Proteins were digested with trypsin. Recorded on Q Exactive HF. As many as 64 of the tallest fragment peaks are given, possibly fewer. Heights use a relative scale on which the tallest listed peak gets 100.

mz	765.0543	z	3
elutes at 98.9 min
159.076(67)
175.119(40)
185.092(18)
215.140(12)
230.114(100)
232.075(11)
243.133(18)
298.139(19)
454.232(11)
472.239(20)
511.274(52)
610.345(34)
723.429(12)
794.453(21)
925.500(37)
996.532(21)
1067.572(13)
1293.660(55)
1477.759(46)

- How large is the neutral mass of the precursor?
  It is 2292.141 Da, since (m/z − 1.00728) × 3 gives that value.

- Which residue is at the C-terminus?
  R, that is, arginine.

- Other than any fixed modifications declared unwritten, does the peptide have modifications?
  Yes, this peptide carries carbamidomethylation on C8.

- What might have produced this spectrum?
  1. SAALEIAC[Carbamidomethyl]PSPEAAMALVGAAHR [0.99]

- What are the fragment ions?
  159.076 → b2
175.119 → y1
185.092 → int(PS)
215.140 → int(LE-CO)
230.114 → b3
232.075 → int(AC[Carbamidomethyl])
243.133 → int(LE)
298.139 → int(PEA)
454.232 → b5-H2O
472.239 → b5
511.274 → y5
610.345 → y6
723.429 → y7
794.453 → y8
925.500 → y9
996.532 → y10
1067.572 → y11
1293.660 → y13
1477.759 → y15

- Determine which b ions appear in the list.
  b2, b3 and b5.